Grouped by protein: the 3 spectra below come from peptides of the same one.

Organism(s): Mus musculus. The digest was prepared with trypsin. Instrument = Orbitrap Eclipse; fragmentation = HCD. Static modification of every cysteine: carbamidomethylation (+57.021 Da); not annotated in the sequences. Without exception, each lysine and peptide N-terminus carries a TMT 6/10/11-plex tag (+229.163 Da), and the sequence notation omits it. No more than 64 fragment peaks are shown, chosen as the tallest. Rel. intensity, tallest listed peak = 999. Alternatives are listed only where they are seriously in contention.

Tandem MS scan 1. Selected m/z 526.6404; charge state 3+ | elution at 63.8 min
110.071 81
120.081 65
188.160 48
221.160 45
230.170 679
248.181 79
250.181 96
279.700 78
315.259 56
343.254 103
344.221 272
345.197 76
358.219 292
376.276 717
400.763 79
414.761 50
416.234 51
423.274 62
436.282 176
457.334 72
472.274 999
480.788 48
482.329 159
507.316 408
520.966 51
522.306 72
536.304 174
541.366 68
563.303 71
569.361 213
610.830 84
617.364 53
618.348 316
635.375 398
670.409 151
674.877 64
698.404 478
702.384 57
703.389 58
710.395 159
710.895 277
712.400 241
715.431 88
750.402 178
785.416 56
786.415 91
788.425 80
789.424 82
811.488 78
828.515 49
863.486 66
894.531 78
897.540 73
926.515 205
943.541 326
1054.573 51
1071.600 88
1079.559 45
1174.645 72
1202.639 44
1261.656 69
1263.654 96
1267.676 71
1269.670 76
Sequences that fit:
- LRSELDQMK, near certain, 99%
Marked peaks:
230.17,whole tag
250.18,b2++
315.26,a1
343.25,b1
358.22,b4++
376.28,y1
414.76,b5++
472.27,b6++
482.33,b2-NH3
507.32,y2
520.97,precursor-NH3+++
536.30,b7++
569.36,b3-NH3
617.36,y3-H2O
618.35,y3-NH3
635.38,y3
698.40,b4-NH3
715.43,b4
750.40,y4
811.49,b5-NH3
828.52,b5
863.49,y5
926.52,b6-NH3
943.54,b6
1054.57,b7-NH3
1071.60,b7
1079.56,y7
1174.65,a8
1202.64,b8

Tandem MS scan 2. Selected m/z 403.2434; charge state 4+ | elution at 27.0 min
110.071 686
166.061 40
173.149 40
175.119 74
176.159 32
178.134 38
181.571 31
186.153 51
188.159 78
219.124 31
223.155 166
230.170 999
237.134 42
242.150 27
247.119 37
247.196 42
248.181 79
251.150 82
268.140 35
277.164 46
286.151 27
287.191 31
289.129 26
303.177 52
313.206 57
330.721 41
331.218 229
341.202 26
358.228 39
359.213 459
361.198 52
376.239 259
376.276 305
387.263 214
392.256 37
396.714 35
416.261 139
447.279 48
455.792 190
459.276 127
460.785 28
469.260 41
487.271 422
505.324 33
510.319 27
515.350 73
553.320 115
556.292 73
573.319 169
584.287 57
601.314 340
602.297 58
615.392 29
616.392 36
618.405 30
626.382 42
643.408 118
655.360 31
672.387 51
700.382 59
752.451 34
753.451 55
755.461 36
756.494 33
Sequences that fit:
- EQNVHIQRK, near certain, 99%
Marked peaks:
110.07,Imm-H
223.16,int(HI-CO)
230.17,whole tag
237.13,int(VH)
242.15,int(IQ)
251.15,int(HI)
330.72,y3++
331.22,a1
359.21,b1
376.28,y1
387.26,y4++
447.28,y5-NH3++
455.79,y5++
459.28,a2
469.26,b2-H2O
487.27,b2
505.32,y6++
515.35,y2-NH3
573.32,a3
584.29,b3-NH3
601.31,b3
626.38,y8++
643.41,y3-NH3
672.39,a4
700.38,b4
756.49,y4-NH3

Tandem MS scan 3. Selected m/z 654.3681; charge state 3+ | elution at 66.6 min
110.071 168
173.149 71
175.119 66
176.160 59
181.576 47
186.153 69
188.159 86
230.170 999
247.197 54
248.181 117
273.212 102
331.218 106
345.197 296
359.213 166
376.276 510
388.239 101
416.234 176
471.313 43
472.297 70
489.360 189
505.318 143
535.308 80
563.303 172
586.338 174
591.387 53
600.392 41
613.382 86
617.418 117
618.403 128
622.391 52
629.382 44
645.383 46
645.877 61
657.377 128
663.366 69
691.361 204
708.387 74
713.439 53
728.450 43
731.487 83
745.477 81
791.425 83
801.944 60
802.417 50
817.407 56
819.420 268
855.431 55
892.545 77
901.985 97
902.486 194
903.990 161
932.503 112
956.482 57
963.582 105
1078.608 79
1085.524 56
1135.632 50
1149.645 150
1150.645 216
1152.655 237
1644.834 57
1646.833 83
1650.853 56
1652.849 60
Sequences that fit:
- ELNACREQLLEK, near certain, 99%
Marked peaks:
230.17,whole tag
331.22,a1
359.21,b1
376.28,y1
472.30,b2
505.32,y2
586.34,b3
600.39,y3-H2O
618.40,y3
629.38,a4
657.38,b4
731.49,y4
801.94,y11++
817.41,b5
956.48,b6-NH3
1085.52,b7-NH3

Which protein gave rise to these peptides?
Liprin-alpha-2 (Ppfia2, Q8BSS9).

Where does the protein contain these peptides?
ELNACREQLLEK (109-120), EQNVHIQRK (221-229), LRSELDQMK (525-533).

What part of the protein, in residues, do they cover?
Out of 1257 residues, 30; that is 2%.